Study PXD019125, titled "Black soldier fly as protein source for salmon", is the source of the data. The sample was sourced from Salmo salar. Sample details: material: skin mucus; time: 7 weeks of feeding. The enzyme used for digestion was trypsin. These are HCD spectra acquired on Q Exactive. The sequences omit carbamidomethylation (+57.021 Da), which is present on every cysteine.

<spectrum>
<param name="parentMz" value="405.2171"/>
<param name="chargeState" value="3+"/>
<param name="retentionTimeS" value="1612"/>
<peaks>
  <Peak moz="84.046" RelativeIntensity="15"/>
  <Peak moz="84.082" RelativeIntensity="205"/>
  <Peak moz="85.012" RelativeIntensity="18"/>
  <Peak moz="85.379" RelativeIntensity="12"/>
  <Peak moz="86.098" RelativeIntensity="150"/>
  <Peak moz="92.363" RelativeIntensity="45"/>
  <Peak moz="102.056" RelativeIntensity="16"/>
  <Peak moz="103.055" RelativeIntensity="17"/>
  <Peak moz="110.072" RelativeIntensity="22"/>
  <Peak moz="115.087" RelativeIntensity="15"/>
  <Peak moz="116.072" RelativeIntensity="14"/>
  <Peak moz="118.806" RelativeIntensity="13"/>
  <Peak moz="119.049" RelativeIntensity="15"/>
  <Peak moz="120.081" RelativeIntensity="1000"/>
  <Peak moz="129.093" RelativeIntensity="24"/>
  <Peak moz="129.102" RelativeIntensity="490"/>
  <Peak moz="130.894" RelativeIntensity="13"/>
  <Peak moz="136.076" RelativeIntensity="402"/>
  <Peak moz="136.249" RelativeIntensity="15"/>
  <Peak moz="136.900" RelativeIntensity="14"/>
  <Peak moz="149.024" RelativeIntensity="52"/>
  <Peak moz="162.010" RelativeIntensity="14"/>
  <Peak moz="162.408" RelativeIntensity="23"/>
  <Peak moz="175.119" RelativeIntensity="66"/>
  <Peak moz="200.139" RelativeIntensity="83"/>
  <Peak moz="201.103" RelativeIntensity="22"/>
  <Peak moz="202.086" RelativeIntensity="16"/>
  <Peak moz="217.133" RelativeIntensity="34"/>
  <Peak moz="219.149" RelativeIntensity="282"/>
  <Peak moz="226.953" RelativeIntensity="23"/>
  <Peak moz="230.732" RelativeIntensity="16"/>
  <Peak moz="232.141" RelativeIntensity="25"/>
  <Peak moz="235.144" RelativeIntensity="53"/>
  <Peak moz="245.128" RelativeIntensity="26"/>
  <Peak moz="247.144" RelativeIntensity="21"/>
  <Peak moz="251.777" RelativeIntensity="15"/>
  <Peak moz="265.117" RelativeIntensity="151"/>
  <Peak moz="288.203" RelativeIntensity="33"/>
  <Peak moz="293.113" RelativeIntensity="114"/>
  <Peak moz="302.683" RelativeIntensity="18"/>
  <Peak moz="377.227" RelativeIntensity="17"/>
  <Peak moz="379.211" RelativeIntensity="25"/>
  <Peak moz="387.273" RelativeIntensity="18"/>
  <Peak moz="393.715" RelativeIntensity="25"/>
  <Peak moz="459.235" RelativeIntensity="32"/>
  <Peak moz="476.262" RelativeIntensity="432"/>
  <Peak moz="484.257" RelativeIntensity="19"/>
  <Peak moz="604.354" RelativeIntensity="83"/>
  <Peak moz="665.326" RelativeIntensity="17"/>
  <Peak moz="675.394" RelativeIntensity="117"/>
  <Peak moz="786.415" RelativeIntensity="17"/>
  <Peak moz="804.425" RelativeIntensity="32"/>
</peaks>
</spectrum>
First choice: FVYEAKPFGR, almost certain
Modifications: none; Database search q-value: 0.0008; Protein's organism: Salmo salar; Neutral mass: 1212.629 Da; Residues whose order the peaks leave open: F1-V2
Annotated peaks:
84.046	E-H2O immonium
84.082	K-NH3 immonium
102.056	E immonium
120.081	F immonium
136.076	Y immonium
175.119	y1
200.139	internal AK
217.133	internal PF-CO
219.149	a2
232.141	y2
245.128	internal PF
247.144	b2
265.117	internal YE-CO
293.113	internal YE
302.683	y5^2
379.211	y3
393.715	y7-H2O^2
459.235	y4-NH3
476.262	y4
484.257	y8^2
604.354	y5
675.394	y6
786.415	y7-H2O
804.425	y7